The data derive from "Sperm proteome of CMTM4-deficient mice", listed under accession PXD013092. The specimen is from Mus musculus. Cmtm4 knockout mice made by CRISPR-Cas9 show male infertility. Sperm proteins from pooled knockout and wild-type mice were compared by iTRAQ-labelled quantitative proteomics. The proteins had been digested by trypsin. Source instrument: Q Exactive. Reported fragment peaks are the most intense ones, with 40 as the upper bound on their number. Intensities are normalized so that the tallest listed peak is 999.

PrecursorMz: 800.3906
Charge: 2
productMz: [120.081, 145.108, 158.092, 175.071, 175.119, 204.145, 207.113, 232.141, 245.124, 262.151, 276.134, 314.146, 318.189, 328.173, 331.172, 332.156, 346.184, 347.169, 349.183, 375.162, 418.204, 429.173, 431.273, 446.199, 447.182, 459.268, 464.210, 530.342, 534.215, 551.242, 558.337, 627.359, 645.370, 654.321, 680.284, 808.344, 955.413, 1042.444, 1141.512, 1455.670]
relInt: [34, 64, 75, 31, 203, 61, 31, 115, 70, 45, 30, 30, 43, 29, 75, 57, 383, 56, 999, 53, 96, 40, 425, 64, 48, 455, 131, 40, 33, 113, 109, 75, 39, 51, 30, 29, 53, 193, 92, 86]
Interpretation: [iTRAQ4plex]-SNLVSFQESN[Deamidated]SSR
Confidence: firm, 99%
PTMs: an iTRAQ 4-plex tag on the N-terminus and deamidation on N10
Formula: C63[13C]3H106N19[15N]O26
Calculated mass: 1598.7658 Da
Intensity explained: 91%
Cleavages seen: 12 of 12
From protein: Tektin-3 (Tekt3, Q6X6Z7)
Position in protein: 102-114
Species: Mus musculus
Precursor neutral mass: 1598.767 Da
Order not shown by the fragments: none
Ion assignments: 349.183 (y3) | 459.268 (b3) | 431.273 (a3) | 346.184 (b2) | 175.119 (y1) | 1042.444 (y9) | 464.210 (y4) | 232.141 (b1) | 551.242 (y5) | 558.337 (b4) | 1141.512 (y10) | 158.092 (y1-NH3) | 331.172 (y3-H2O) | 627.359 (b5-H2O) | 245.124 (y2-NH3) | 446.199 (y4-H2O) | 145.108 (intact tag) | 204.145 (a1) | 332.156 (y3-NH3) | 955.413 (y8) | 447.182 (y4-NH3) | 262.151 (y2) | 318.189 (a2) | 530.342 (a4) | 645.370 (b5) | 120.081 (immonium F) | 534.215 (y5-NH3) | 175.071 (internal SS) | 680.284 (y6) | 276.134 (internal FQ) | 808.344 (y7) | 328.173 (b2-H2O)